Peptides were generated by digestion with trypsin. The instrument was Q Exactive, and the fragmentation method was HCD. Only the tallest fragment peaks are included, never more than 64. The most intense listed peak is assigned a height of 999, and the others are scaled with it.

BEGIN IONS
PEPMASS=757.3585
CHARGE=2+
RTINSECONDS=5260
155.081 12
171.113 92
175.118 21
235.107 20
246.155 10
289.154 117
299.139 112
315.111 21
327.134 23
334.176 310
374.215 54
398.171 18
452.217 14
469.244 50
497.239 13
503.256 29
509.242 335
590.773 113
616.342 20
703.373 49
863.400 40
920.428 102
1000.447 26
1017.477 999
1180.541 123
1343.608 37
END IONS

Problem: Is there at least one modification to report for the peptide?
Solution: Yes, list carbamidomethylation on C7.

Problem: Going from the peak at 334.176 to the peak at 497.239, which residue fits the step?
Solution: The spacing comes out at 163.063. That corresponds to tyrosine (Y), residue mass 163.063.

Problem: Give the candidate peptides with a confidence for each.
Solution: VAYYPGC[Carbamidomethyl]SLEGAAR
Confidence: almost certain

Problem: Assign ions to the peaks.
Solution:
1017.477  y10
509.242  y10++
334.176  b3
1180.541  y11
590.773  y11++
299.139  internal-YY-CO
920.428  y9
171.113  b2
374.215  y4
469.244  a4
703.373  y7
863.400  y8
1343.608  y12
503.256  y5
1000.447  y10-NH3
327.134  internal-YY
315.111  internal-PGC[Carbamidomethyl]
175.118  y1
616.342  y6
235.107  internal-AY
398.171  internal-AYY
497.239  b4
155.081  internal-PG
246.155  y2

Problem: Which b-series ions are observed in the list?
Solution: b2, b3 and b4.